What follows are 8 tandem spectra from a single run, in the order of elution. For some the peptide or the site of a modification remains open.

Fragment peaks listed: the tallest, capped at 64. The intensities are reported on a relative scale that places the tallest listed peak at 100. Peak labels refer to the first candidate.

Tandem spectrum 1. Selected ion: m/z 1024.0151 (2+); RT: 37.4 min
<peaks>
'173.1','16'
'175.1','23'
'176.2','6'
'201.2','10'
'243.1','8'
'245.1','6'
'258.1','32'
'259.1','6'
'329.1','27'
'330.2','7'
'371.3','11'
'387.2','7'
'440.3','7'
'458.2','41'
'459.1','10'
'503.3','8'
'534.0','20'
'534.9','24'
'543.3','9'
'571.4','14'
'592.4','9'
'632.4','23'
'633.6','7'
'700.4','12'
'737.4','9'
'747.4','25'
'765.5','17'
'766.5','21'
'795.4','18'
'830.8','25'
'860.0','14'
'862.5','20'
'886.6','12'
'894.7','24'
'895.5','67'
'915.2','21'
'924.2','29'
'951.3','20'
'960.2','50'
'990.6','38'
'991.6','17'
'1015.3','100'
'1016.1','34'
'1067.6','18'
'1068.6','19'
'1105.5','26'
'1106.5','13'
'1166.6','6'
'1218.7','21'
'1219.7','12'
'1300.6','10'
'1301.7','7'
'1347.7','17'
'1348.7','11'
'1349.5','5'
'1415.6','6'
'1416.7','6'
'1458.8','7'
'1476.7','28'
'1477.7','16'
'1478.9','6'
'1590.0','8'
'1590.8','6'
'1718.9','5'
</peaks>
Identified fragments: 503.3 y4, 632.4 y5, 747.4 y6, 862.5 y7, 990.6 y8, 1105.5 y9, 1218.7 y10, 1347.7 y11, 1476.7 y12, 1590.0 y13, 795.4 y13^2+, 1718.9 y14, 860.0 y14^2+, 924.2 y15^2+, 201.2 b2, 329.1 b3, 458.2 b4, 571.4 b5, 700.4 b6, 1300.6 b11, 1415.6 b12, 1458.8 y12-18, 440.3 b4-18, 173.1 a2, 543.3 a5, 1015.3 precursor-18^2+, 459.1 b4 isotope, 633.6 y5 isotope, 991.6 y8 isotope, 1106.5 y9 isotope, 1219.7 y10 isotope, 1301.7 b11 isotope, 1348.7 y11 isotope, 1416.7 b12 isotope, 1477.7 y12 isotope, 1590.8 y13 isotope
Putative IDs:
1) SIQEIQ(+0.98)ELDKDDESLRK [firm, 98%]
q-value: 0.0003
Species: Homo sapiens

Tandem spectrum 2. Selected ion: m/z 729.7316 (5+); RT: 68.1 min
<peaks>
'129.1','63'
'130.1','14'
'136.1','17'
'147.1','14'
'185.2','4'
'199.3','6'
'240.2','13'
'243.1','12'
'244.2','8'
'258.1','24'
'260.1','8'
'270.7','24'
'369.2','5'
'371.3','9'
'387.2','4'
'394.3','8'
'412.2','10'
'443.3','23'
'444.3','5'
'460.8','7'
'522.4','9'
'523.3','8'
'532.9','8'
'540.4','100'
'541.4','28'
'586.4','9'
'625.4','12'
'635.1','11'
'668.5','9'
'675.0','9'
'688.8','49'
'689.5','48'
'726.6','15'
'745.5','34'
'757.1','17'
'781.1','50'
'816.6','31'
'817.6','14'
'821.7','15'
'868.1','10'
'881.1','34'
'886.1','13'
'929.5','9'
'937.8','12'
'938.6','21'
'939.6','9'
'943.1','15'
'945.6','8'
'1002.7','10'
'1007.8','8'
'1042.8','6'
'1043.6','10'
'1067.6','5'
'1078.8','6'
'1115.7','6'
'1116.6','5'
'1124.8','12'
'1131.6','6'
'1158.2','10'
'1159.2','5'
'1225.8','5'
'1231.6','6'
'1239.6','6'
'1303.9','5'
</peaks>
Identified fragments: 147.1 y1, 443.3 y4, 540.4 y5, 270.7 y5^2+, 668.5 y6, 945.6 y8, 1131.6 y10, 635.1 y11^2+, 821.7 y14^2+, 886.1 y15^2+, 943.1 y16^2+, 1007.8 y17^2+, 1042.8 y18^2+, 1078.8 y19^2+, 532.9 b9^2+, 688.8 b12^2+, 745.5 b13^2+, 781.1 b14^2+, 816.6 b15^2+, 881.1 b16^2+, 937.8 b17^2+, 1002.7 b18^2+, 1124.8 b20^2+, 129.1 y1-18, 258.1 y2-17, 522.4 y5-18, 1225.8 y22-18^2+, 1231.6 b11-17, 1115.7 b20-18^2+, 757.1 y13^2+ or y20^3+, 136.1 Imm-Y, 444.3 y4 isotope, 541.4 y5 isotope
Putative IDs:
1) AEQEPT(+79.97)AEQLAQIAAENEEDEHSVNYKPPAQK [fair, 75%]

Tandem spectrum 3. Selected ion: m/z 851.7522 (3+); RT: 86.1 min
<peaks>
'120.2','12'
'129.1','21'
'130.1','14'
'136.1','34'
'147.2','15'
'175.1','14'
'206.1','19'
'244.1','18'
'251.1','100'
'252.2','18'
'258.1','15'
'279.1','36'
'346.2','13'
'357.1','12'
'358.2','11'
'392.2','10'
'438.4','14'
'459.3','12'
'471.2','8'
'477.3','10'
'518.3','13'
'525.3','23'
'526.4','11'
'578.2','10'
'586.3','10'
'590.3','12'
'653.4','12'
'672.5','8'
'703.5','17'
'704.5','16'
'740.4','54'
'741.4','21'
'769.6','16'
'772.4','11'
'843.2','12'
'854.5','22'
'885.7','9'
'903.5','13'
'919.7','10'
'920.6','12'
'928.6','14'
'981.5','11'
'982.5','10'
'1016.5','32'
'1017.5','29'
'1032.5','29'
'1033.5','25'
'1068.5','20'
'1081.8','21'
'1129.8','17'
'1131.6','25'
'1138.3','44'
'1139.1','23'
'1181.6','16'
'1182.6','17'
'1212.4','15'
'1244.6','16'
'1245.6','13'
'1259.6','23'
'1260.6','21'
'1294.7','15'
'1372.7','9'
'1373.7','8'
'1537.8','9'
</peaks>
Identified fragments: 147.2 y1, 438.4 y3, 525.3 y4, 653.4 y5, 740.4 y6, 1016.5 y8, 1259.6 y10, 1372.7 y11, 1081.8 y19^2+, 1138.3 y20^2+, 279.1 b2, 392.2 b3, 981.5 b9, 1068.5 b10, 1181.6 b11, 1294.7 b12, 1537.8 b14, 769.6 b14^2+, 129.1 y1-18, 251.1 a2, 120.2 Imm-F, 136.1 Imm-Y, 526.4 y4 isotope, 741.4 y6 isotope, 1260.6 y10 isotope, 1373.7 y11 isotope
Putative IDs:
1) MFLGD(-18.01)NAHLSIINEYLSQSYQK [fair, 65%]
2) MFLGDNAHLS(-18.01)IINEYLSQSYQK [speculative, 20%]
Positional isomers that this scan does not fully resolve.
Species: Homo sapiens

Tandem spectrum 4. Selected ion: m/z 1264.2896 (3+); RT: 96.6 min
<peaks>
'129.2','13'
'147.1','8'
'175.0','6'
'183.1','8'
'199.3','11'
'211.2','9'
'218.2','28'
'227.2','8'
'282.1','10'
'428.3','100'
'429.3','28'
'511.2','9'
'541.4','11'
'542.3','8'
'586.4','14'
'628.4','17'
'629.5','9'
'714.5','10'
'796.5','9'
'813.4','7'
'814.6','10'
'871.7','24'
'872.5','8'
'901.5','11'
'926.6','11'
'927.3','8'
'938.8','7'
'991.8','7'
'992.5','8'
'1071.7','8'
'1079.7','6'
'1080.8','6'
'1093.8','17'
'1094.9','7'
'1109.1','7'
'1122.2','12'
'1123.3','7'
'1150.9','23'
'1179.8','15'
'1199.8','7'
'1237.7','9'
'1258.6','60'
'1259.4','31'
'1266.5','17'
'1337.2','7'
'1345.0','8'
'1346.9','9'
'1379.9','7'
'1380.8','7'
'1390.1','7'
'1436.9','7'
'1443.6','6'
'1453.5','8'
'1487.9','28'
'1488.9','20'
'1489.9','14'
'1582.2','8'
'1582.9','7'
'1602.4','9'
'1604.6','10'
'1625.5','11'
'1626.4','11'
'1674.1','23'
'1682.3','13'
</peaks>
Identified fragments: 147.1 y1, 218.2 y2, 428.3 y4, 541.4 y5, 628.4 y6, 814.6 y8, 901.5 y9, 871.7 y17^2+, 1602.4 y29^2+, 227.2 b2, 1237.7 b10, 1093.8 b18^2+, 1122.2 b19^2+, 1345.0 b23^2+, 1625.5 b29^2+, 1682.3 b30^2+, 129.2 y1-18, 796.5 y8-18, 199.3 a2, 926.6 y18-18^2+ or b24^3+, 1346.9 y13 or y25-17^2+, 429.3 y4 isotope, 629.5 y6 isotope
Putative IDs:
1) LLDNMAEFFRPTEQDLQHGNSMNSLSSVSLPLAK with an M+1 precursor [tentative, 40%]
2) LLDNMAEFFRPTEQDLQ(+0.98)HGNSMNSLSSVSLPLAK [speculative, 20%]
3) LLDNMAEFFRPTEQ(+0.98)DLQHGNSMNSLSSVSLPLAK [speculative, 10%]
4) LLDN(+0.98)MAEFFRPTEQDLQHGNSMNSLSSVSLPLAK [speculative, 5%]

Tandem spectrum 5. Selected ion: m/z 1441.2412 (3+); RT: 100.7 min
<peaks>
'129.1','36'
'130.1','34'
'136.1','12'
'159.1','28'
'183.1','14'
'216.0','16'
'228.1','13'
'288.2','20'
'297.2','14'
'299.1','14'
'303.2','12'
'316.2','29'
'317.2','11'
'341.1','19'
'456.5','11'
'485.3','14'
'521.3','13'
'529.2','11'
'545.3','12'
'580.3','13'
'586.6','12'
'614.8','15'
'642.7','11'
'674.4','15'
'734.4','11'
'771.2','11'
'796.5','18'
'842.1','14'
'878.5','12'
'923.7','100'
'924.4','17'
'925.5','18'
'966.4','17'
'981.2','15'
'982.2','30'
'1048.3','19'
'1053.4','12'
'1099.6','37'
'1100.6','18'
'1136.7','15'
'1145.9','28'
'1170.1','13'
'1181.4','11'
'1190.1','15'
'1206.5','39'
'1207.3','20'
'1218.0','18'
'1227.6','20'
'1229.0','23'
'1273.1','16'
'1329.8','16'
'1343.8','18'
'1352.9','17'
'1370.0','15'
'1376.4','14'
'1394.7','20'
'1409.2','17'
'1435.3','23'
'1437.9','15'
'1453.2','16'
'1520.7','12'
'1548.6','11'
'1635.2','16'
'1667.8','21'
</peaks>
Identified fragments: 303.2 y3, 580.3 y5, 1099.6 y9, 1227.6 y10, 923.7 y15^2+, 981.2 y16^2+, 1370.0 y23^2+, 316.2 b2, 545.3 b5, 1181.4 b21^2+, 1409.2 b25^2+, 129.1 y1-18, 228.1 y2-18, 288.2 a2, 136.1 Imm-Y, 159.1 Imm-W, 1100.6 y9 isotope
Putative IDs:
1) WEGGDSNSDDYDLESDMSN(+0.98)GWDPNEMFKFNEENYGVK [fair, 70%]
2) WEGGDSNSDDYDLESDMSNGWDPN(+0.98)EMFKFNEENYGVK [speculative, 10%]
Positional isomers that this scan does not fully resolve.

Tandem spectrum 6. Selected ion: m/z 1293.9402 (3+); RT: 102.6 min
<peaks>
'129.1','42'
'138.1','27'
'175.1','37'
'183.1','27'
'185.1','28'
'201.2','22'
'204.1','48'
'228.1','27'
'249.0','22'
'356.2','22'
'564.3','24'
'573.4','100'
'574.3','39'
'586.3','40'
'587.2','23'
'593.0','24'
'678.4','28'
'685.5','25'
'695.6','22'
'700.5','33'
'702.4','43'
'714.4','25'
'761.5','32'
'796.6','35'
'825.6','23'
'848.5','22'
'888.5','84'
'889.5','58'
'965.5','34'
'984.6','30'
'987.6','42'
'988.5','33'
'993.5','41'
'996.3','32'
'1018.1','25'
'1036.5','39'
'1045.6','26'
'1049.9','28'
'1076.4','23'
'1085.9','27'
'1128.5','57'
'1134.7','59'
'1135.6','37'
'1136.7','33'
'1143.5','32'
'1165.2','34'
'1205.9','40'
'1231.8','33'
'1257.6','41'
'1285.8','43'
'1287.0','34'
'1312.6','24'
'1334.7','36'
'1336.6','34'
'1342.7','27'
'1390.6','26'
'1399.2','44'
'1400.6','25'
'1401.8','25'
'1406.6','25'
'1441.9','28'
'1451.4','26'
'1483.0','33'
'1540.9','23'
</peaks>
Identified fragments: 175.1 y1, 573.4 y5, 702.4 y6, 888.5 y7, 987.6 y8, 1134.7 y9, 1334.7 y11, 228.1 b2, 183.1 b3^2+, 564.3 b5, 678.4 b7, 965.5 b9, 1128.5 b10, 1049.9 b19^2+, 574.3 y5 isotope, 889.5 y7 isotope, 988.5 y8 isotope, 1135.6 y9 isotope
Putative IDs:
1) ARHAQGGTWYGVDINNEDIADNFEAFVWEPAMVR with an M+1 precursor [tentative, 40%]
2) ARHAQGGTWYGVDINN(+0.98)EDIADNFEAFVWEPAMVR [speculative, 30%]
3) ARHAQGGTWYGVDIN(+0.98)NEDIADNFEAFVWEPAMVR [speculative, 25%]
The 1 Da shift has two readings: isotope or deamidation.
Species: Homo sapiens

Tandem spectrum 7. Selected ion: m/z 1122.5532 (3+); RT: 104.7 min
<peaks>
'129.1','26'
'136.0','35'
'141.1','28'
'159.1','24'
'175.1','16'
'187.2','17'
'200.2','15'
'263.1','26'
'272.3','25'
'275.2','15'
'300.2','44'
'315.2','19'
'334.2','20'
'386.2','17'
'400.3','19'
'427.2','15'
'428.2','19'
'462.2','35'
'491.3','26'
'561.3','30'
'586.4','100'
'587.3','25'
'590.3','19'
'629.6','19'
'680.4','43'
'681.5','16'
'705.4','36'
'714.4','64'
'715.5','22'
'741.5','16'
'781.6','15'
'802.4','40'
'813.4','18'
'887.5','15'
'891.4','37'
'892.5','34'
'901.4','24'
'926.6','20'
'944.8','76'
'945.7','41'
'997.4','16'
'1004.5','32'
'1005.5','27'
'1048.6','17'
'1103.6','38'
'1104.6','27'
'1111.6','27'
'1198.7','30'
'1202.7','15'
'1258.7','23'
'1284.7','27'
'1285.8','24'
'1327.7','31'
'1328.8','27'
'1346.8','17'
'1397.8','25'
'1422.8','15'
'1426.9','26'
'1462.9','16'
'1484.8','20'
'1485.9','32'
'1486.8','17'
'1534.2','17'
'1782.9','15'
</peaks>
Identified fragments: 275.2 y2, 491.3 y4, 590.3 y5, 705.4 y6, 1004.5 y8, 1103.6 y9, 1202.7 y10, 1346.8 y12, 1534.2 y28^2+, 300.2 b2, 428.2 b3, 1048.6 b9, 1258.7 b11, 1484.8 b13, 129.1 y1-18, 386.2 y3-18, 272.3 a2, 400.3 a3, 891.4 b8 or y7, 136.0 Imm-Y, 159.1 Imm-W, 1104.6 y9 isotope
Putative IDs:
1) LWQADCSSR[+0.9840]PLLLAGYEDGSVVLWDVSEQK [speculative, 30%]

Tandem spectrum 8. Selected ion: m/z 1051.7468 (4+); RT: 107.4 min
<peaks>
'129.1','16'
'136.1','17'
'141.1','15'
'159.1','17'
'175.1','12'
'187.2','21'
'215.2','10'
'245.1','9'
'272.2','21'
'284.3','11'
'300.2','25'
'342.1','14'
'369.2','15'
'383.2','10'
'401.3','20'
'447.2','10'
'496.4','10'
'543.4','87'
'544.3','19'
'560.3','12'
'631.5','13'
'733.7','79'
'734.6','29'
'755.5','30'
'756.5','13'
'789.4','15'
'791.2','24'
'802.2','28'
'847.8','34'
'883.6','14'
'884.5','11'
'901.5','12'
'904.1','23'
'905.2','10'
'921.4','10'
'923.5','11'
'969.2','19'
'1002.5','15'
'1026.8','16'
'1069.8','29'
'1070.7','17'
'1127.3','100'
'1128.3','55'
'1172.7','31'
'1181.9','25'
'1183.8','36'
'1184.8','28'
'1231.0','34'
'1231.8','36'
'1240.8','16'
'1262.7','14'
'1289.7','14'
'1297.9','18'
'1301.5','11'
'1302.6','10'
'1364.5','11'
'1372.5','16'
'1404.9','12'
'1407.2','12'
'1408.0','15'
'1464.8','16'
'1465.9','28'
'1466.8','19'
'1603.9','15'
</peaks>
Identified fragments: 175.1 y1, 543.4 y5, 755.5 y7, 883.6 y8, 1465.9 y13, 733.7 y13^2+, 791.2 y14^2+, 847.8 y15^2+, 904.1 y16^2+, 1069.8 y19^2+, 1127.3 y20^2+, 1183.8 y21^2+, 1297.9 y23^2+, 1407.2 y25^2+, 1231.0 y33^3+, 300.2 b2, 401.3 b3, 901.5 b8, 383.2 b3-18, 496.4 b4-18, 272.2 a2 or y5^2+, 159.1 Imm-W, 544.3 y5 isotope, 756.5 y7 isotope, 1466.8 y13 isotope
Putative IDs:
1) LWTLSANDMEDDSMDLIDSDELLDPEDLKKPDPASLR with an M+1 precursor [fair, 80%]

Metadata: Origin (species): Homo sapiens. The proteins had been digested by trypsin. Which instrument and fragmentation? Orbitrap Fusion and HCD. The fragment scans are low resolution (about ±0.5 m/z).